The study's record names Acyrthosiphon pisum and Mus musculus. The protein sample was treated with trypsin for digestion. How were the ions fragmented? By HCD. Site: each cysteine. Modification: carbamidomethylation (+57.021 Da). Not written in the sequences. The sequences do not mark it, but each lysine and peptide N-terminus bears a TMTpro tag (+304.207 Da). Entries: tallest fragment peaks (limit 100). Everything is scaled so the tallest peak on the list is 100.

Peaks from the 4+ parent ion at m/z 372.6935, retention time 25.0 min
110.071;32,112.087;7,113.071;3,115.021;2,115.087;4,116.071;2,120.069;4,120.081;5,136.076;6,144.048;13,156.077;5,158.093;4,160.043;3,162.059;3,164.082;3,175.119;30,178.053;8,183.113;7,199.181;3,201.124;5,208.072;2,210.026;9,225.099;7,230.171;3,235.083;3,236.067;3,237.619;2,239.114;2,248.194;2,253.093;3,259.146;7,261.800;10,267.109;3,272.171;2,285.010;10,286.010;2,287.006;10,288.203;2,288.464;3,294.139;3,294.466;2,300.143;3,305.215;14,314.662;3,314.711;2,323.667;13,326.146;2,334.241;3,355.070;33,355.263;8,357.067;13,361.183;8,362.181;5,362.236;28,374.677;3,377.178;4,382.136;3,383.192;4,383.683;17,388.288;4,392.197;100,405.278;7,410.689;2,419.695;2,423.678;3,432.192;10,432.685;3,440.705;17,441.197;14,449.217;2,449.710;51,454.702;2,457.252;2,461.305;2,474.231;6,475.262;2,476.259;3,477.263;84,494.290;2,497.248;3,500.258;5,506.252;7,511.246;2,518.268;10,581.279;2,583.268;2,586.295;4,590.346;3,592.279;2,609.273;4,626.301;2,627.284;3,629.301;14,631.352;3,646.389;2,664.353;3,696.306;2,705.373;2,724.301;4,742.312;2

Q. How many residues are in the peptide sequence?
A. Residue count: 10.

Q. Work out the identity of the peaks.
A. 175.119: y1 +R; 361.183: y3 +GE; 259.146: y4^2 +R; 323.667: y5^2 +E; 392.197: y6^2 +H; 261.800: y6^3; 449.710: y7^2 +N[Deamidated]; 300.143: y7^3; 506.252: y8^2 +I; 362.236: b1 +G; 477.263: b2 +D; 590.346: b3 +I; 705.373: b4 +N[Deamidated]; 158.093: y1-NH3; 500.258: y4-NH3; 629.301: y5-NH3; 314.662: y5-H2O^2; 383.192: y6-H2O^2; 383.683: y6-NH3^2; 440.705: y7-H2O^2; 441.197: y7-NH3^2; 497.248: y8-H2O^2; 334.241: a1; 225.099: internal N[Deamidated]H-CO; 239.114: internal HE-CO; 253.093: internal N[Deamidated]H; 267.109: internal HE; 382.136: internal N[Deamidated]HE; 110.071: H immonium; 112.087: R-NH3 immonium; 305.215: cleaved tag

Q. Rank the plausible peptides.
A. GDIN[Deamidated]HERGER 0.99